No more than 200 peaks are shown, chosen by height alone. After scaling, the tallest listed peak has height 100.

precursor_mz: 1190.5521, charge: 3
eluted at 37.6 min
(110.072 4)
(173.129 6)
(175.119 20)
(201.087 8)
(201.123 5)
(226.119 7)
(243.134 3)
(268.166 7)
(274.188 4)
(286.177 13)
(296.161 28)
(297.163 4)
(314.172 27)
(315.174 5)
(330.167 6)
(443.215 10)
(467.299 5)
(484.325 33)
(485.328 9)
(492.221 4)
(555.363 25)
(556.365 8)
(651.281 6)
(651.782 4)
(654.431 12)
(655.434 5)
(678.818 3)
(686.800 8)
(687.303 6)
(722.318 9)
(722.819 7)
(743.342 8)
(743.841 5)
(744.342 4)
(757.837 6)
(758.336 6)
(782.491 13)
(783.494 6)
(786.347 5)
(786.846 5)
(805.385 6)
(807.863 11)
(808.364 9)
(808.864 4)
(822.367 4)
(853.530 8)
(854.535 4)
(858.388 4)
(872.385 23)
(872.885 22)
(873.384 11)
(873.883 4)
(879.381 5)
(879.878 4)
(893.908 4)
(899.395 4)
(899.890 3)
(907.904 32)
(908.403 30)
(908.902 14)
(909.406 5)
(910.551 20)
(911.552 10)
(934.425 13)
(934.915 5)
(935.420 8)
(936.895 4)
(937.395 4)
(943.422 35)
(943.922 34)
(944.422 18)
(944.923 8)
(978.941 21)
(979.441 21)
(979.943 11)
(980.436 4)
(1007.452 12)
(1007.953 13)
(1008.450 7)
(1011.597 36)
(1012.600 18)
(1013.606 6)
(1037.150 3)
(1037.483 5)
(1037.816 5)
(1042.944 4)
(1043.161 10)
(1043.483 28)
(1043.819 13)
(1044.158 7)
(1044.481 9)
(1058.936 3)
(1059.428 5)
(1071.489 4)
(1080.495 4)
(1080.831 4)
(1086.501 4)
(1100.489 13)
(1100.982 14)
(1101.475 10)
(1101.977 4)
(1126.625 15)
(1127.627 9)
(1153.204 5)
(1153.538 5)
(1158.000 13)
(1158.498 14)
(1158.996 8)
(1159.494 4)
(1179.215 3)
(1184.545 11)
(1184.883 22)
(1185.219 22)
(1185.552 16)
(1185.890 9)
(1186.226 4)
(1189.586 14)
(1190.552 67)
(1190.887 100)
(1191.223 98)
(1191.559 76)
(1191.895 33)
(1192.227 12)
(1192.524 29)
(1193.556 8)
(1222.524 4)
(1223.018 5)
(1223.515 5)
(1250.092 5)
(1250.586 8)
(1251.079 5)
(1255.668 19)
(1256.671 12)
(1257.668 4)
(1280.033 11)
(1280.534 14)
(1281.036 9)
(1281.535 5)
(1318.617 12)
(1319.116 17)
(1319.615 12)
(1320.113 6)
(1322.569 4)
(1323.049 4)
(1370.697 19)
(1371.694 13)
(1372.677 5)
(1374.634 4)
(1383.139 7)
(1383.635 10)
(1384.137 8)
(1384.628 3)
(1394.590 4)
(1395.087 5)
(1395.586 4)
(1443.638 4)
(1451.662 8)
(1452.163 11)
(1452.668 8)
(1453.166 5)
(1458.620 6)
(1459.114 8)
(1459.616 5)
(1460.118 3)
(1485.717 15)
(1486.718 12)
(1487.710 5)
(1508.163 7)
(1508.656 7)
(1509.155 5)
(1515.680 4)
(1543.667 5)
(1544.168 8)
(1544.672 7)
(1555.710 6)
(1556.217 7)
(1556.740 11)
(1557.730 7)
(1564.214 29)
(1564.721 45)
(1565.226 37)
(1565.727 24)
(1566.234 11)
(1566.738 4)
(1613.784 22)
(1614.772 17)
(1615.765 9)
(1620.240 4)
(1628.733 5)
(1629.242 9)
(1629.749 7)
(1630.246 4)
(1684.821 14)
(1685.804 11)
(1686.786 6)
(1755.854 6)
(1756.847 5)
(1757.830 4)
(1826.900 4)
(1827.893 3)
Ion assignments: y1 +R = 175.119, y2 +V = 274.188, y4 +PI = 484.325, y5 +A = 555.363, y6 +V = 654.431, y7 +Q = 782.491, y8 +A = 853.530, y9 +G = 910.551, y10 +T = 1011.597, y11 +D = 1126.625, y12 +E = 1255.668, y13 +D = 1370.697, y14 +D = 1485.717, y16 +GA = 1613.784, y17 +A = 1684.821, y18 +A = 1755.854, y19 +A = 1826.900, y24²⁺ = 1250.092, y25²⁺ +H = 1318.617, y26²⁺ +E = 1383.139, y27²⁺ +H = 1451.662, y29²⁺ +PQ = 1564.214, y30²⁺ +E = 1628.733, b2 +[Acetyl]-AS = 201.087, b3 +I = 314.172, b4 +E = 443.215, b7 +PQH = 805.385, b8 +E = 934.425, b9 +H = 1071.489, b11²⁺ +RE = 678.818, b12²⁺ +E = 743.342, b13²⁺ +E = 807.863, b14²⁺ +E = 872.385, b15²⁺ +A = 907.904, b16²⁺ +A = 943.422, b17²⁺ +A = 978.941, b18²⁺ +G = 1007.452, b20²⁺ +AD = 1100.489, b21²⁺ +D = 1158.000, b22²⁺ +E = 1222.524, b23²⁺ +D = 1280.033, b26²⁺ +TGA = 1394.590, b27²⁺ +Q = 1458.620, b28²⁺ +V = 1508.163, b29²⁺ +A = 1543.667, y4-NH3 = 467.299, y26-NH3²⁺ = 1374.634, y29-NH3²⁺ = 1555.710, y30-NH3²⁺ = 1620.240, b3-H2O = 296.161, b15-NH3²⁺ = 899.395, a3 = 286.177, precursor-H2O³⁺ = 1184.545, precursor³⁺ = 1190.552, internal-SI-CO = 173.129, internal-SI = 201.123, internal-PQ = 226.119, internal-IE = 243.134, internal-VAP = 268.166, internal-SIE = 330.167, internal-EPQH = 492.221, imm H = 110.072, b3-H2O M+1 = 297.163, b3 M+1 = 315.174, y4 M+1 = 485.328, y5 M+1 = 556.365, y6 M+1 = 655.434, b12²⁺ M+1 = 743.841, b12²⁺ M+2 = 744.342, y7 M+1 = 783.494, b13²⁺ M+1 = 808.364, b13²⁺ M+2 = 808.864, y8 M+1 = 854.535, b14²⁺ M+1 = 872.885, b14²⁺ M+2 = 873.384, b14²⁺ M+3 = 873.883, b15-NH3²⁺ M+1 = 899.890, b15²⁺ M+1 = 908.403, b15²⁺ M+2 = 908.902, b15²⁺ M+3 = 909.406, y9 M+1 = 911.552, b8 M+1 = 935.420, b16²⁺ M+1 = 943.922, b16²⁺ M+2 = 944.422, b16²⁺ M+3 = 944.923, b17²⁺ M+1 = 979.441, b17²⁺ M+2 = 979.943, b17²⁺ M+3 = 980.436, b18²⁺ M+1 = 1007.953, b18²⁺ M+2 = 1008.450, y10 M+1 = 1012.600, y10 M+2 = 1013.606, b20²⁺ M+1 = 1100.982, b20²⁺ M+2 = 1101.475, b20²⁺ M+3 = 1101.977, y11 M+1 = 1127.627, b21²⁺ M+1 = 1158.498, b21²⁺ M+2 = 1158.996, b21²⁺ M+3 = 1159.494, precursor-H2O³⁺ M+1 = 1184.883, precursor-H2O³⁺ M+2 = 1185.219, precursor-H2O³⁺ M+3 = 1185.552, precursor³⁺ M+1 = 1190.887, precursor³⁺ M+2 = 1191.223, precursor³⁺ M+3 = 1191.559, b22²⁺ M+1 = 1223.018, b22²⁺ M+2 = 1223.515, y24²⁺ M+1 = 1250.586, y24²⁺ M+2 = 1251.079, y12 M+1 = 1256.671, y12 M+2 = 1257.668, b23²⁺ M+1 = 1280.534, b23²⁺ M+2 = 1281.036, b23²⁺ M+3 = 1281.535, y25²⁺ M+1 = 1319.116, y25²⁺ M+2 = 1319.615, y25²⁺ M+3 = 1320.113, y13 M+1 = 1371.694, y26²⁺ M+1 = 1383.635, y26²⁺ M+2 = 1384.137, y26²⁺ M+3 = 1384.628, b26²⁺ M+1 = 1395.087, b26²⁺ M+2 = 1395.586, y27²⁺ M+1 = 1452.163, y27²⁺ M+2 = 1452.668, y27²⁺ M+3 = 1453.166, b27²⁺ M+1 = 1459.114, b27²⁺ M+2 = 1459.616, b27²⁺ M+3 = 1460.118, y14 M+1 = 1486.718, y14 M+2 = 1487.710, b28²⁺ M+1 = 1508.656, b28²⁺ M+2 = 1509.155, b29²⁺ M+1 = 1544.168, b29²⁺ M+2 = 1544.672, y29-NH3²⁺ M+1 = 1556.217, y29²⁺ M+1 = 1564.721, y29²⁺ M+2 = 1565.226, y29²⁺ M+3 = 1565.727, y30²⁺ M+1 = 1629.242, y30²⁺ M+2 = 1629.749, y30²⁺ M+3 = 1630.246, y18 M+1 = 1756.847, y19 M+1 = 1827.893
Candidates:
  [Acetyl]-ASIEPQHEHREEEEAAAGADDEDTGAQVAPIVR, 99%
Mods: acetylation on the N-terminus; Elemental formula: C147H229N45O59; Mass error: +1.2 ppm; Matched intensity: 82%; Bonds covered: 28 of 32; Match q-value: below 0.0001; Observed mass: 3568.634 Da

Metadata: The digesting enzyme was trypsin. Tandem mass spectra were obtained by HCD.